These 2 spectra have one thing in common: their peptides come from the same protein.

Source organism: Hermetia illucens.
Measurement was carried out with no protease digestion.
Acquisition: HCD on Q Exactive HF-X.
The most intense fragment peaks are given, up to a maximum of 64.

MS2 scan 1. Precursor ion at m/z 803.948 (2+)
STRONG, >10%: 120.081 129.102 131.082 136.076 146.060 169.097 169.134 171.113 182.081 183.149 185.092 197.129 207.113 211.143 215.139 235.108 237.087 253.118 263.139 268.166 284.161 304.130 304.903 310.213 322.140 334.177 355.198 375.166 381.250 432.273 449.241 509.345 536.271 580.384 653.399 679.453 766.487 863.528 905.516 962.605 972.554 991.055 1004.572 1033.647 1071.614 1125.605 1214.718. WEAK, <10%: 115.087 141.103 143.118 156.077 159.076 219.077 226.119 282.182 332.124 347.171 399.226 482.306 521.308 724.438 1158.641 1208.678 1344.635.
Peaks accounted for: {"182.081": "y_1", "253.118": "y_2", "449.241": "y_4", "536.271": "y_5", "905.516": "y_9", "1004.572": "y_10", "1214.718": "y_12", "235.108": "b_2", "322.140": "b_3", "972.554": "b_10", "1071.614": "b_11", "1158.641": "b_12", "334.177": "y_3-H2O", "304.130": "b_3-H2O", "375.166": "b_4-H2O", "207.113": "a_2", "131.082": "int(SA-CO)", "141.103": "int(AP-CO)", "143.118": "int(VA-CO)", "159.076": "int(SA)", "169.097": "int(AP)", "169.134": "int(PV-CO)", "171.113": "int(VA)", "183.149": "int(PL-CO)", "185.092": "int(SP)", "197.129": "int(PV)", "211.143": "int(PL)", "268.166": "int(PVA)", "282.182": "int(APL)", "284.161": "int(VSP)", "310.213": "int(PLV)", "355.198": "int(AVSP)", "381.250": "int(APLV)", "509.345": "int(PLVAK)", "580.384": "int(PLVAKA)", "136.076": "imm. Y"}
Best candidate: AYSAPLVAKAVSPVAY - confident

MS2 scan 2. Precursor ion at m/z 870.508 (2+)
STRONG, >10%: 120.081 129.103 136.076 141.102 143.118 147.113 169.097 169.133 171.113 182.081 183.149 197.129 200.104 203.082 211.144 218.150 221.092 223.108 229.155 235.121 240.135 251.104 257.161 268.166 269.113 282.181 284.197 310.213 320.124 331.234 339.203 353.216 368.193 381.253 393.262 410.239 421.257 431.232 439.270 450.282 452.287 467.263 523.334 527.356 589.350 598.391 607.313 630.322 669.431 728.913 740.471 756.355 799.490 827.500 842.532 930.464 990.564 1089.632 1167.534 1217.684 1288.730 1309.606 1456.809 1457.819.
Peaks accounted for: {"147.113": "y_1", "218.150": "y_2", "331.234": "y_3", "527.356": "y_5", "598.391": "y_6", "669.431": "y_7", "740.471": "y_8", "827.500": "y_9", "990.564": "y_10", "1089.632": "y_11", "1217.684": "y_12", "1288.730": "y_13", "1456.809": "y_15", "728.913": "y_15 2+", "171.113": "b_2", "284.197": "b_3", "381.253": "b_4", "452.287": "b_5", "129.103": "y_1-H2O", "143.118": "a_2", "240.135": "int(PAA)", "268.166": "int(APV)", "282.181": "int(LPA)", "310.213": "int(PVL)", "339.203": "int(AAPV)", "353.216": "int(LPAA)", "368.193": "int(PAAQ)", "467.263": "int(PAAQV)", "630.322": "int(PAAQVY)", "136.076": "imm. Y", "1457.819": "y_15 isotope"}
Best candidate: GLLPAAQVYSAAAPVLAK - confident

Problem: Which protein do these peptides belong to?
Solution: Cuticle protein (HERILL_LOCUS7066, A0A7R8UP11).

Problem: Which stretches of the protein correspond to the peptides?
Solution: GLLPAAQVYSAAAPVLAK (18-35), AYSAPLVAKAVSPVAY (154-169).

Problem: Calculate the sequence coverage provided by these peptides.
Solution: Together they cover 34 out of 232 residues (15%).